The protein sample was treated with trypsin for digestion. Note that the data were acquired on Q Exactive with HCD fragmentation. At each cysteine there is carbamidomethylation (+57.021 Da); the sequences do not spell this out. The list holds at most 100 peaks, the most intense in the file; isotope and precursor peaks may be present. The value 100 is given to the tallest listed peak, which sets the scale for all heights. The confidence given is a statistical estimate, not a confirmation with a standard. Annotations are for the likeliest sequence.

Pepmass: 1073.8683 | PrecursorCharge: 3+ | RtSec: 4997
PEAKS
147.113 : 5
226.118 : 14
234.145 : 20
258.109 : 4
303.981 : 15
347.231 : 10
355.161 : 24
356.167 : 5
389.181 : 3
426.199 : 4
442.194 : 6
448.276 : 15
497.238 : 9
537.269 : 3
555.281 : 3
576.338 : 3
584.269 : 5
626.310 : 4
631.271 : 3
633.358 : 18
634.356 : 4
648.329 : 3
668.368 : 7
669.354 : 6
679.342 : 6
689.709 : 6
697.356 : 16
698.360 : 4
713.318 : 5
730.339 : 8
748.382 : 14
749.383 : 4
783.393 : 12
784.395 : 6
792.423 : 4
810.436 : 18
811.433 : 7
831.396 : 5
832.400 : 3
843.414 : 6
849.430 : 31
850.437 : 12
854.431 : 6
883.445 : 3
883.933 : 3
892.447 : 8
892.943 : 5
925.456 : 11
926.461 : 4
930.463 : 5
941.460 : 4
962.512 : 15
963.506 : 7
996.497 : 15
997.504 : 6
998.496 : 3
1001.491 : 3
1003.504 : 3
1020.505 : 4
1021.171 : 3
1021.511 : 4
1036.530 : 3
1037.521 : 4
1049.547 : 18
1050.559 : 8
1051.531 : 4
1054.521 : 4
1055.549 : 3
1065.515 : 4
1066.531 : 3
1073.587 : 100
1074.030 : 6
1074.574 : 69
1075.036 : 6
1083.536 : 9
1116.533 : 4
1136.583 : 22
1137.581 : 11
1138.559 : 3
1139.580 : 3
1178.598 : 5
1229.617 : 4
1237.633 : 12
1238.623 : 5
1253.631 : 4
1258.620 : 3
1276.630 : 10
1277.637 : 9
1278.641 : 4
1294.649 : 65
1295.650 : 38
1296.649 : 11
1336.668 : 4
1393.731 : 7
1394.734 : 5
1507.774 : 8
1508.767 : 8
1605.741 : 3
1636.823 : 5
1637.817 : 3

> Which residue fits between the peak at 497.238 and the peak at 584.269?
The distance between the peaks is 87.031, which fits the residue mass of serine (S), 87.032.

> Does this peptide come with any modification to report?
Modifications to report: none.

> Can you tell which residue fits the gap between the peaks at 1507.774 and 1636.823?
The distance between the peaks is 129.049, which fits the residue mass of glutamate (E), 129.043.

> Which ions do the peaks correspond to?
- y1, 147.113
- y2, 234.145
- y3, 347.231
- y4, 448.276
- y5, 576.338
- y6, 633.358
- y7, 748.382
- y8, 849.430
- y9, 962.512
- y10, 1049.547
- y11, 1136.583
- y12, 1237.633
- y13, 1294.649
- y14, 1393.731
- y15, 1507.774
- y16, 1636.823
- b5, 497.238
- b6, 584.269
- b7, 697.356
- b8, 810.436
- b9, 925.456
- b10, 996.497
- b11, 1083.536
- b13, 1253.631
- y13-18, 1276.630
- y20-18^2, 1003.504
- y23-17^2, 1139.580
- b7-18, 679.342
- b8-18, 792.423
- b11-18, 1065.515
- b12-18, 1178.598
- b14-18, 1336.668
- a7, 669.354
- int. PQ, 226.118
- int. QE, 258.109
- int. PQE, 355.161
- int. APQE, 426.199
- int. PQES, 442.194
- int. PQESL, 555.281
- int. PQE M+1, 356.167
- y6 M+1, 634.356
- b7 M+1, 698.360
- y7 M+1, 749.383
- b8 M+1, 811.433
- y8 M+1, 850.437
- b9 M+1, 926.461
- b10 M+1, 997.504
- y10 M+1, 1050.559
- y11 M+1, 1137.581
- y13-18 M+1, 1277.637
- y13-18 M+2, 1278.641
- y13 M+1, 1295.650
- y13 M+2, 1296.649
- y14 M+1, 1394.734
- y15 M+1, 1508.767
- y16 M+1, 1637.817

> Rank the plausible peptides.
AAPQESLLDASLGTTQENVGTSSLTDGQTLSK - firm, 99%